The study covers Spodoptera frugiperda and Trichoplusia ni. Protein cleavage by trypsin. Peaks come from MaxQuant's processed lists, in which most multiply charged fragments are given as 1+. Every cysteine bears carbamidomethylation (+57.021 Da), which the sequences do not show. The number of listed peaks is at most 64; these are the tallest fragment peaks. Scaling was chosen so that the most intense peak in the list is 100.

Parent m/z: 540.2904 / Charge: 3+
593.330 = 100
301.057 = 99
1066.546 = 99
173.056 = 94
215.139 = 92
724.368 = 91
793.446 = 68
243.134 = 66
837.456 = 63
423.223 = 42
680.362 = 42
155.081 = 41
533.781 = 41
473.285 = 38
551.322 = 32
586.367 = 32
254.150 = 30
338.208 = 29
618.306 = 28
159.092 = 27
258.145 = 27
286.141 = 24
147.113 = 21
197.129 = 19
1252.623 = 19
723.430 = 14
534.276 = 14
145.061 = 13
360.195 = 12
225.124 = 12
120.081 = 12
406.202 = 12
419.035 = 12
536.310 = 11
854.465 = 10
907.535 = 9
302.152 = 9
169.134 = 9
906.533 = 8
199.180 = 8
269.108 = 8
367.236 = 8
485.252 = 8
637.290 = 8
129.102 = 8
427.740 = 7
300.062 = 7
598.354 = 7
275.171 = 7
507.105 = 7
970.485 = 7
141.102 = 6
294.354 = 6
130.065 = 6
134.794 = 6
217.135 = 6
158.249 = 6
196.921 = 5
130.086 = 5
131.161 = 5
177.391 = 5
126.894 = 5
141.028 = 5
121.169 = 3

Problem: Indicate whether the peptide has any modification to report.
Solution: No modifications to list.

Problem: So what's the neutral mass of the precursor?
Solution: Using (m/z − 1.00728) × 3, the mass is 1617.849 Da.

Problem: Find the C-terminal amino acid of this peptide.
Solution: It is arginine (R).

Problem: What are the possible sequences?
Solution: PGVLWPDMHLLANR
Match confidence: 0.99

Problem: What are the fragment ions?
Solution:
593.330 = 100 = ?
301.057 = 99 = ?
1066.546 = 99 = y9
173.056 = 94 = ?
215.139 = 92 = ?
724.368 = 91 = y12-NH3²⁺
793.446 = 68 = ?
243.134 = 66 = ?
837.456 = 63 = y7-NH3
423.223 = 42 = ?
680.362 = 42 = ?
155.081 = 41 = b2
533.781 = 41 = y9²⁺
473.285 = 38 = y4
551.322 = 32 = ?
586.367 = 32 = y5
254.150 = 30 = b3
338.208 = 29 = ?
618.306 = 28 = y10-NH3²⁺
159.092 = 27 = imm. W
258.145 = 27 = ?
286.141 = 24 = ?
147.113 = 21 = ?
197.129 = 19 = ?
1252.623 = 19 = y10
723.430 = 14 = y6
534.276 = 14 = parent-H2O³⁺
145.061 = 13 = ?
360.195 = 12 = y3
225.124 = 12 = ?
120.081 = 12 = ?
406.202 = 12 = ?
419.035 = 12 = ?
536.310 = 11 = ?
854.465 = 10 = y7
907.535 = 9 = ?
302.152 = 9 = ?
169.134 = 9 = ?
906.533 = 8 = ?
199.180 = 8 = ?
269.108 = 8 = ?
367.236 = 8 = b4
485.252 = 8 = y8²⁺
637.290 = 8 = ?
129.102 = 8 = ?
427.740 = 7 = y7²⁺
300.062 = 7 = ?
598.354 = 7 = ?
275.171 = 7 = ?
507.105 = 7 = ?
970.485 = 7 = ?
141.102 = 6 = ?
294.354 = 6 = ?
130.065 = 6 = ?
134.794 = 6 = ?
217.135 = 6 = ?
158.249 = 6 = ?
196.921 = 5 = ?
130.086 = 5 = ?
131.161 = 5 = ?
177.391 = 5 = ?
126.894 = 5 = ?
141.028 = 5 = ?
121.169 = 3 = ?

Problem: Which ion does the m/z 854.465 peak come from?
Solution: Ion: y7. m/z: 854.465. Corresponds to the last 7 residues (MHLLANR), charge 1+.

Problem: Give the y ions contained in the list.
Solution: y3, y4, y5, y6, y7, y8, y9 and y10.

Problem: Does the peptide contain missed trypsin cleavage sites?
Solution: None.